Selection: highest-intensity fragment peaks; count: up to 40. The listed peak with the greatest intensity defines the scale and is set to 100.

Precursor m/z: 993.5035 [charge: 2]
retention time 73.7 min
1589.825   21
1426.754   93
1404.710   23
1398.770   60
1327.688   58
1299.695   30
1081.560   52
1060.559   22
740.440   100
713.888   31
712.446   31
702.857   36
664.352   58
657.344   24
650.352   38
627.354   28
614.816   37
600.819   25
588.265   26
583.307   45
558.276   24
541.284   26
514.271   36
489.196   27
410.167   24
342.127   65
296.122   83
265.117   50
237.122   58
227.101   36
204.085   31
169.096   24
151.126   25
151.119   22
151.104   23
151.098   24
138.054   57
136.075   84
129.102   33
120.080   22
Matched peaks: 296.122 is y2 | 514.271 is b4 | 627.354 is b5 | 740.440 is b6 | 1081.560 is b9 | 541.284 is b9(2+) | 614.816 is b10(2+) | 1327.688 is b11 | 664.352 is b11(2+) | 1426.754 is b12 | 713.888 is b12(2+) | 1589.825 is b13 | 712.446 is a6 | 1299.695 is a11 | 1398.770 is a12 | 227.101 is int(PE) | 237.122 is int(YT-CO) | 265.117 is int(YT) | 342.127 is int(PED) | 489.196 is int(PEDF) | 588.265 is int(PEDFV) | 120.080 is immonium F | 136.075 is immonium Y
Sequences that fit:
- RNKDLLPEDFVVYTYN (0.99)
Modified residues: none
Backbone bonds with an ion: 9 of 15
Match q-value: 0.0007
Order taken from the database: R1-D4, P7-D9, Y15-N16

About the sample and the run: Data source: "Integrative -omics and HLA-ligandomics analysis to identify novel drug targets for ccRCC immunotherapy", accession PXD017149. Sampled organism(s): Homo sapiens. Undigested sample; no protease applied. Spectra were acquired by HCD fragmentation; the instrument was LTQ Orbitrap.